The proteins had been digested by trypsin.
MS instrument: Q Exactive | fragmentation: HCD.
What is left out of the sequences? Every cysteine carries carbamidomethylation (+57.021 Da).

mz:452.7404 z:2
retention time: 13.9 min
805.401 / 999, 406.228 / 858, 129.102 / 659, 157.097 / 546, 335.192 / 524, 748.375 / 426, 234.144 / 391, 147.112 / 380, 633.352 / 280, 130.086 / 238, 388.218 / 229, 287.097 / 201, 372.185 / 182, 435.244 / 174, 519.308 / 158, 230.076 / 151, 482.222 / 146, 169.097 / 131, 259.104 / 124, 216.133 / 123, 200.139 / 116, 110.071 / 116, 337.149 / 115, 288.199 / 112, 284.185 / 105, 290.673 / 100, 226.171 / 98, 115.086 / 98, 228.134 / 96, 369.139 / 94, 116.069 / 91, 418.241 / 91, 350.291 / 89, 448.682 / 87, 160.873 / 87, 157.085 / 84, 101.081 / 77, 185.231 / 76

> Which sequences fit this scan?
VGDNIATSK [almost certain]

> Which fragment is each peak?
129.102 a2 | 130.086 y1-NH3 | 147.112 y1 | 157.097 b2 | 200.139 internal NI-CO | 216.133 y2-H2O | 228.134 internal NI | 230.076 internal DN | 234.144 y2 | 287.097 internal GDN | 335.192 y3 | 369.139 b4-NH3 | 388.218 y4-H2O | 406.228 y4 | 482.222 b5-NH3 | 519.308 y5 | 633.352 y6 | 748.375 y7 | 805.401 y8

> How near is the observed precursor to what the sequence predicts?
The deviation from the calculated m/z of 452.7404 is +0.1 ppm.

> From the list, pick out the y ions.
y1, y2, y3, y4, y5, y6, y7 and y8.

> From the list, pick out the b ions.
b2.

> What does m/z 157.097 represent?
The ion b2 accounts for m/z 157.097: the first 2 residues (VG), charge 1+.